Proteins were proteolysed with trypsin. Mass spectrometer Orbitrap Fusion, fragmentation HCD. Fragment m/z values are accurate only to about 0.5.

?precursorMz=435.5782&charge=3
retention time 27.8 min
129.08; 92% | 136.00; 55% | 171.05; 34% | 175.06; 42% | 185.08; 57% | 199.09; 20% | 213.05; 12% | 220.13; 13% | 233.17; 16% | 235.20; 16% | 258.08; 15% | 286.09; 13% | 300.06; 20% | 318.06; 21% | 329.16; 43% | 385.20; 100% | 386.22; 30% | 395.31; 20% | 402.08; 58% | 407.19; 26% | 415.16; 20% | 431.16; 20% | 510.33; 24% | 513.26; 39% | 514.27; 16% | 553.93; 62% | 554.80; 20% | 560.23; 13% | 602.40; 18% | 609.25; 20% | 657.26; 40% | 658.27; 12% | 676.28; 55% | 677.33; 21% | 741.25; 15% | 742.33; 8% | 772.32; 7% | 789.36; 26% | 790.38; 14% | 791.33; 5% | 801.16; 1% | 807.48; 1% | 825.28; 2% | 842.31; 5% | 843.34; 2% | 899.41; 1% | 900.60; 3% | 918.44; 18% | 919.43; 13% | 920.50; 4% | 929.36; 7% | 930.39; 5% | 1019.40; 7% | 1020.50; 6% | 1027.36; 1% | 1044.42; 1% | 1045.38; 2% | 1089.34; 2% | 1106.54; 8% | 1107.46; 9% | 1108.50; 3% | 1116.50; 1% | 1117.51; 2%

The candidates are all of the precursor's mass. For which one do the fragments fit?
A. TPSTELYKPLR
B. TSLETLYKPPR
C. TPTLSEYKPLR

Option: A; peptide: TPSTELYKPLR. b and y ion matches: 15 for A, 5 for B and 10 for C.

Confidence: high
Explained peaks: 385.20 y3; 553.93 y9^2; 402.08 y10^3; 676.28 y5; 136.00 imm Y; 175.06 y1; 513.26 y4; 171.05 a2; 386.22 y3+i; 789.36 y6; 510.33 y8^2; 677.33 y5+i; 199.09 b2; 395.31 y6^2; 918.44 y7; 602.40 y10^2; 514.27 y4+i; 258.08 a3; 790.38 y6+i; 919.43 y7+i; 286.09 b3; 1106.54 y9; 772.32 y6-NH3; 1019.40 y8; 900.60 y7-H2O